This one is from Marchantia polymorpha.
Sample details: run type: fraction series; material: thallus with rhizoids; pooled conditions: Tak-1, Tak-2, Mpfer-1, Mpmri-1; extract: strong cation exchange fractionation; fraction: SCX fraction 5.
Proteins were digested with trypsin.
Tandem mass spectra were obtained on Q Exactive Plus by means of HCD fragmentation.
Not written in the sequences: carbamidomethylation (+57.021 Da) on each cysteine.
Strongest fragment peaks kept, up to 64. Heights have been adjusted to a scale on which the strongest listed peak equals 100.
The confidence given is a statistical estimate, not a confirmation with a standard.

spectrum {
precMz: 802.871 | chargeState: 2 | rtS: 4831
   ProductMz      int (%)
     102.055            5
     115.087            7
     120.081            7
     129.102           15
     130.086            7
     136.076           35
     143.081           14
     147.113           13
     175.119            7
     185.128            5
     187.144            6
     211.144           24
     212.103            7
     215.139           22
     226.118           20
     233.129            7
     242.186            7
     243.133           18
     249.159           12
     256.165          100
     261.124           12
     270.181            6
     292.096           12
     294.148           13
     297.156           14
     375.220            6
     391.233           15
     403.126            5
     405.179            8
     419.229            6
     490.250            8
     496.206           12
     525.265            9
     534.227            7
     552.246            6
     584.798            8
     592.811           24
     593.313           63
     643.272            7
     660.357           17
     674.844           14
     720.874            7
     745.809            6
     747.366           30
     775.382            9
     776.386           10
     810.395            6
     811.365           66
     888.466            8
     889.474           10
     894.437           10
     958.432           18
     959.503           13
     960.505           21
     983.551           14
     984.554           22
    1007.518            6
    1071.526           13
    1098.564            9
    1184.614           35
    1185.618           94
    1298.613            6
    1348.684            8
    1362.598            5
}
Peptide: LESGM(ox)LFPAFSDM(ox)K 99%
Explained intensity: 29%
Precursor neutral mass: 1603.727 Da
What each peak is:
y7	811.365
y7-CH4SO	747.366
a2	215.139
b2	243.133
y8	958.432
y1-H2O	129.102
y9	1071.526
y1	147.113
y2	294.148
internal SGM(ox)	292.096
y4	496.206
y8-CH4SO	894.437
internal SGM(ox)L	405.179
imm F	120.081
y5	643.272
b5	534.227
y1-NH3	130.086
y12-CH4SO	1298.613
y9-CH4SO	1007.518
imm E	102.055
y12	1362.598